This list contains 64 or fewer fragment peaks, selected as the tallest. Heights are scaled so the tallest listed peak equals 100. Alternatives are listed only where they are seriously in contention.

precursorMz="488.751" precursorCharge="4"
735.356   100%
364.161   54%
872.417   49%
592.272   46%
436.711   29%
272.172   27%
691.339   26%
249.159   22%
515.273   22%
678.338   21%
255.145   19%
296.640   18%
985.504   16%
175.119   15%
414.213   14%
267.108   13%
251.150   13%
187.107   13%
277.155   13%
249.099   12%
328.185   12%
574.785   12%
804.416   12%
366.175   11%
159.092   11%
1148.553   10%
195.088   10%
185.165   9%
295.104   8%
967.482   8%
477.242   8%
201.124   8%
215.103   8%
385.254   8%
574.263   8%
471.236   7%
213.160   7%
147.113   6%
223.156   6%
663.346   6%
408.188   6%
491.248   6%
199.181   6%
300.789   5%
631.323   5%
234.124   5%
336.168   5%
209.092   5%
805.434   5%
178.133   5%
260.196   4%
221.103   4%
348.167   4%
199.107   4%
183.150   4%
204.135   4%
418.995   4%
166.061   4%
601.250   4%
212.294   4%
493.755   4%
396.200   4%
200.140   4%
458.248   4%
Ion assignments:
| m/z | ion |
|---|---|
| 735.356 | y(6) |
| 364.161 | b(3) |
| 872.417 | y(7) |
| 592.272 | b(5) |
| 436.711 | y(7)(2+) |
| 272.172 | y(2) |
| 691.339 | b(6) |
| 249.159 | int. IY-28 |
| 515.273 | y(4) |
| 678.338 | y(5) |
| 255.145 | y(2)-17 |
| 296.640 | b(5)(2+) |
| 985.504 | y(8) |
| 175.119 | y(1) |
| 414.213 | int. YLH |
| 267.108 | int. EH |
| 251.150 | int. HI |
| 187.107 | int. DV-28 |
| 277.155 | int. IY |
| 249.099 | int. EH-18 |
| 328.185 | int. IDV |
| 574.785 | y(9)(2+) |
| 804.416 | b(7) |
| 366.175 | int. HID |
| 159.092 | W immonium |
| 1148.553 | y(9) |
| 195.088 | int. HG |
| 185.165 | int. VI-28 |
| 967.482 | b(8) |
| 477.242 | b(4) |
| 215.103 | int. DV |
| 574.263 | b(5)-18 |
| 471.236 | int. YLHG |
| 213.160 | int. VI |
| 223.156 | int. HI-28 |
| 663.346 | a(6) |
| 491.248 | int. DVIY |
| 631.323 | y(10)(2+) |
| 336.168 | a(3) |
| 209.092 | b(2)-18 |
| 199.107 | a(2) |
| 458.248 | y(3) |
Best match: PEHIDVIYLHGYGWPR
Estimated probability: 99%
Alternative assignments: none
Molecular formula: C93H130N24O23 | Calculated monoisotopic mass: 1950.9741 Da | Intensity explained: 87% | Bonds covered: 13 of 15 | Species: Rattus norvegicus | Measured neutral mass: 1950.975 Da

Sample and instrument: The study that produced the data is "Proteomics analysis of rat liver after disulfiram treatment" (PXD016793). Sample origin: Rattus norvegicus. Sample conditions: strain: Sprague-Dawley; material: liver; treatment: none (standard diet alone); dose: 0 mg/kg body weight; medium: standard diet; time: 12 weeks. Digestion of the proteins employed trypsin. Mass spectrometer Q Exactive, fragmentation HCD.